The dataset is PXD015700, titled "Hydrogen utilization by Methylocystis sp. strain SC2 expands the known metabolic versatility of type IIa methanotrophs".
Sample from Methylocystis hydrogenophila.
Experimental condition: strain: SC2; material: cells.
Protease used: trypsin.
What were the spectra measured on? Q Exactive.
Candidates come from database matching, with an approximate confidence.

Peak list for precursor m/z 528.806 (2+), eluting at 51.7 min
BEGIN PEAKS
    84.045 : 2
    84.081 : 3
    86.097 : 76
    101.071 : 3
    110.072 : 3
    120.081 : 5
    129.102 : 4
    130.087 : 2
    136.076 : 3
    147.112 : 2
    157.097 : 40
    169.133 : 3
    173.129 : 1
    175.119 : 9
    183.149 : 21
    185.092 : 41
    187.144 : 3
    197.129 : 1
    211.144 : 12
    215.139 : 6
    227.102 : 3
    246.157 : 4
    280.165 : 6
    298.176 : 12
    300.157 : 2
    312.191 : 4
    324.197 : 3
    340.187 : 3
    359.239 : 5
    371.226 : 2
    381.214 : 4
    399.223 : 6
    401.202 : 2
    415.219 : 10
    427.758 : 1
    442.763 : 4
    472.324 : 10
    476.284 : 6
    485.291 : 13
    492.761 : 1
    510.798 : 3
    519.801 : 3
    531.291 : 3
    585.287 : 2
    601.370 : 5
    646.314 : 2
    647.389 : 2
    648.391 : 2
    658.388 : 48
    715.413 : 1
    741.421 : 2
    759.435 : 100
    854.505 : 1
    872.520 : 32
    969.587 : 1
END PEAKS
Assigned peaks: 86.097 [imm. L/I]; 157.097 [a2+]; 175.119 [y1+]; 183.149 [internal PI-CO]; 185.092 [b2+]; 187.144 [internal IT-CO]; 197.129 [internal IT-H2O]; 211.144 [internal PI]; 215.139 [internal IT]; 246.157 [y2+]; 280.165 [b3-H2O+]; 298.176 [b3+]; 300.157 [internal GQ(+0.98)I]; 312.191 [internal PIT]; 359.239 [y3+]; 371.226 [a4+]; 381.214 [b4-H2O+]; 399.223 [b4+]; 401.202 [internal ITGQ(+0.98)]; 427.758 [y8-H2O++]; 472.324 [y4+]; 476.284 [y9-H2O++]; 485.291 [y9++]; 519.801 [prec-H2O++]; 585.287 [b6+]; 601.370 [y5+]; 658.388 [y6+]; 741.421 [y7-H2O+]; 759.435 [y7+]; 854.505 [y8-H2O+]; 872.520 [y8+]
Best match: SPITGQ(+0.98)IIAR (confident, 99%)
Elemental formula: C46H81N13O15; Monoisotopic mass: 1055.5975 Da; Explained intensity: 87%; Protein: aldehyde dehydrogenase (NAD(+)) (F7D13_05380, A0ABX6EHR9); Residues: 37-46; Observed mass: 1055.597 Da